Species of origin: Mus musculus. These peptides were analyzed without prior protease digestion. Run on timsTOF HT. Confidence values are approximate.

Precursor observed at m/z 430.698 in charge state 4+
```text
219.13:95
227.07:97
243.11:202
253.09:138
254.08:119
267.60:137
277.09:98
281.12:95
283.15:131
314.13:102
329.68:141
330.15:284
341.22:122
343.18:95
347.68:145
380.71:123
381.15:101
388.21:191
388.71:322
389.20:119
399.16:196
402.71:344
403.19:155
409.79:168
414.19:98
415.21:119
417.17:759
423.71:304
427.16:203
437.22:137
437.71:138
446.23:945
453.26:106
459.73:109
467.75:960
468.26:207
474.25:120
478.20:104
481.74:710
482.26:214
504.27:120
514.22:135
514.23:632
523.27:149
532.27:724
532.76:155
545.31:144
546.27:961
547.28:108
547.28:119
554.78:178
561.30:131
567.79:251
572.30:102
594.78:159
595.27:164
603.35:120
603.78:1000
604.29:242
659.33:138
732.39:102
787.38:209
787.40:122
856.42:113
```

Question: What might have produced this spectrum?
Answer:
  RERFSQSAEDPSSSH (99%)

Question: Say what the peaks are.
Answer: 243.11 -> y2; 330.15 -> y3; 417.17 -> y4; 514.23 -> y5; 402.71 -> b6++; 446.23 -> b7++; 481.74 -> b8++; 546.27 -> b9++; 603.78 -> b10++; 399.16 -> y4-H2O; 572.30 -> b4-NH3; 659.33 -> b5-NH3; 329.68 -> b5-H2O++; 787.38 -> b6-NH3; 437.22 -> b7-H2O++; 437.71 -> b7-NH3++; 594.78 -> b10-H2O++; 595.27 -> b10-NH3++

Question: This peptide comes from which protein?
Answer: Seminal vesicle secretory protein 5 (Svs5, P30933), residues 23 to 37.

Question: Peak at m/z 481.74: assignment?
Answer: mz=481.74; ion=b8++; description=the first 8 residues (RERFSQSA), charge 2+

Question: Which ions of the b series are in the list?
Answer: b6, b7, b8, b9 and b10.

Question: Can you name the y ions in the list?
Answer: y2, y3, y4 and y5.